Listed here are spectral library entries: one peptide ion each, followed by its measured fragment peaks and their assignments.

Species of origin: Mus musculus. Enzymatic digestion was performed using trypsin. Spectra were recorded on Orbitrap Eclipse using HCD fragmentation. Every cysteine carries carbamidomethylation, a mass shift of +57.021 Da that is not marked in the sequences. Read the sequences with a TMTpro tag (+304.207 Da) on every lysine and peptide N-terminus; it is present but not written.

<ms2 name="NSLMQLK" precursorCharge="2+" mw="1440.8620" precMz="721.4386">
<mz>451.320 1281.730 1286.749 1284.738 1280.733 878.471 305.214 181.595 230.170 564.404 181.602 419.257 619.373 750.413 664.366 136.076 991.555 175.119 418.298 692.462 823.502 506.289 323.225 712.926 668.356 233.180 574.389 1023.620 559.234 110.071 715.406 434.257 1175.541 504.312 591.378 850.477 1137.662 232.177 120.081 548.371</mz>
<intensity>1.000 0.733 0.680 0.612 0.611 0.541 0.505 0.503 0.452 0.448 0.416 0.408 0.401 0.383 0.341 0.334 0.322 0.301 0.292 0.259 0.244 0.225 0.211 0.202 0.200 0.194 0.193 0.189 0.186 0.174 0.170 0.170 0.158 0.136 0.136 0.135 0.132 0.131 0.122 0.114</intensity>
<label>"y1+" "" "" "" "" "b5+" "tag ion" "" "" "y2+" "" "b1+" "b3+" "b4+" "" "" "b6+" "" "" "y3+" "y4+" "b2+" "" "parent-NH3++" "" "" "" "y6+" "" "" "" "" "" "" "a3+" "a5+" "" "" "" ""</label>
</ms2>
Estimated confidence: very high, 99%

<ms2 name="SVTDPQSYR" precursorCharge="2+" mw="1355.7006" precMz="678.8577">
<mz>650.325 707.389 1196.568 1201.589 181.596 1200.587 1199.578 1195.572 175.119 226.118 633.300 392.246 632.315 491.315 230.170 181.602 313.151 338.182 408.188 590.294 650.368 866.399 1124.533 233.181 115.086 477.855 321.156 158.092 892.611 592.364 965.469 295.018 378.157 594.257 110.071 206.092</mz>
<intensity>1.000 0.368 0.101 0.087 0.080 0.073 0.057 0.052 0.050 0.048 0.046 0.043 0.030 0.023 0.023 0.021 0.019 0.019 0.018 0.018 0.017 0.016 0.015 0.015 0.014 0.013 0.013 0.013 0.013 0.012 0.012 0.012 0.011 0.011 0.011 0.010</intensity>
<label>"y5+" "b4+" "" "" "" "" "" "" "y1+" "int(PQ)" "y5-NH3+" "b1+" "y5-H2O+" "b2+" "" "" "int(PQS)" "y2+" "y3-NH3+" "" "" "y7+" "" "" "" "" "y2-NH3+" "y1-NH3+" "" "b3+" "y8+" "" "" "" "" ""</label>
</ms2>
Estimated confidence: very high, 99%